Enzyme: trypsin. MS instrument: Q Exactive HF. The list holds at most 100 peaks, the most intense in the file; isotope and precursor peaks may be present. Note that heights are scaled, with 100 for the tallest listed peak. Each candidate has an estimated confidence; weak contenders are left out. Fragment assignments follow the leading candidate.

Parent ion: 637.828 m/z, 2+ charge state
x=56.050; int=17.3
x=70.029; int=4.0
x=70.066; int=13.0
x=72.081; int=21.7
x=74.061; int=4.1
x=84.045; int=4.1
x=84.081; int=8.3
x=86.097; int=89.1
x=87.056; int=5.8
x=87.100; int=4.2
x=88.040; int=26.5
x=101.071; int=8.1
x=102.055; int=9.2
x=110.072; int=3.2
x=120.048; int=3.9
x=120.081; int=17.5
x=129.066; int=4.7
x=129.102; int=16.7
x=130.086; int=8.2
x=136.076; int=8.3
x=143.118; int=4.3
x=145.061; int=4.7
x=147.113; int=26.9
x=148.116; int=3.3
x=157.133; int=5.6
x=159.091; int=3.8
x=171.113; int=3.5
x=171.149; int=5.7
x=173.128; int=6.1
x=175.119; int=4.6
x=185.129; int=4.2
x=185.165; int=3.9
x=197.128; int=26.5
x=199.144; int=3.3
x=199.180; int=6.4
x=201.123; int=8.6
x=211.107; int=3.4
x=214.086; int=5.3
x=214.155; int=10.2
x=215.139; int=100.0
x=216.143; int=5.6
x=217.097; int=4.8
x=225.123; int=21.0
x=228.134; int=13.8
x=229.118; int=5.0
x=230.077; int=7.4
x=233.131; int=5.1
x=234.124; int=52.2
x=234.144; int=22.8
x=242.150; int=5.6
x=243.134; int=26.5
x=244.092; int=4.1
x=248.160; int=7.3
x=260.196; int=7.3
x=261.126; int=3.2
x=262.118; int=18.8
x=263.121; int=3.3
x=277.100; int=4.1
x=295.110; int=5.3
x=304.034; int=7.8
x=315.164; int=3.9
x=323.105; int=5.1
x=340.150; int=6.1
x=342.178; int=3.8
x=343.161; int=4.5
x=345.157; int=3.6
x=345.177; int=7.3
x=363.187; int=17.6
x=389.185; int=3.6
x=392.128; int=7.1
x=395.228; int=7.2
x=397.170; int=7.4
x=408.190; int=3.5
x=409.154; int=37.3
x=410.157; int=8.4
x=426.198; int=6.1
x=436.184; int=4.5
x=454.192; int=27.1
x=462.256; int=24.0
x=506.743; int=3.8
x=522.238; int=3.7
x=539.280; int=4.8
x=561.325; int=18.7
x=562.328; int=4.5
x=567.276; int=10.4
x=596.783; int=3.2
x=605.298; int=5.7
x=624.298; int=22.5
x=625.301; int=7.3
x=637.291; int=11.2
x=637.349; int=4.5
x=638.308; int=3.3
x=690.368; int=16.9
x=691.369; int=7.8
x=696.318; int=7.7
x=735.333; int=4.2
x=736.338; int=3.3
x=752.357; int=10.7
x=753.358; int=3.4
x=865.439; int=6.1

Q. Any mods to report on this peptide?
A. No, none to report.

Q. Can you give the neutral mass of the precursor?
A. The value is 1273.641 Da, the product of (m/z − 1.00728) and 2.

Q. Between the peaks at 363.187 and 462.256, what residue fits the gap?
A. Peak-to-peak difference 99.069; matches valine (V), residue mass 99.068.

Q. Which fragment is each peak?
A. a_2 = 215.14; immonium L/I = 86.10; b_5-H2O = 454.19; y_1 = 147.11; immonium D = 88.04; b_2 = 243.13; y_4 = 462.26; y_2 = 234.14; immonium V = 72.08; b_2-H2O = 225.12; y_5 = 561.33; y_3 = 363.19; y_6 = 690.37; y_1-H2O = 129.10; internal GGL = 228.13; b_6-H2O = 567.28; a_1 = 102.06; internal ID-CO = 201.12; immonium K-NH3 = 84.08; y_1-NH3 = 130.09; y_6 iso1 = 691.37; b_7-H2O = 696.32; b_4-H2O = 397.17; internal DGG = 230.08; y_3-H2O = 345.18; b_3-H2O = 340.15; internal VV-CO = 171.15; a_2 iso1 = 216.14; internal ID = 229.12; y_5 iso1 = 562.33; internal IDGG = 343.16; internal GL-CO = 143.12; immonium L/I iso1 = 87.10; immonium E-H2O = 84.05; internal GL = 171.11; y_1 iso1 = 148.12; internal VV = 199.14

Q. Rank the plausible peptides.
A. EIDGGLEVVESK
Match confidence: 99%
Competing matches: -
Likely also present: NFM[Oxidation]IQGGDFTK/2 at m/z 637.30, with y_2 = 248.16; b_2 = 262.12; y_3 = 395.23; b_3 = 409.15; b_4 = 522.24; y_6 = 624.30; y_7 = 752.36; y_8 = 865.44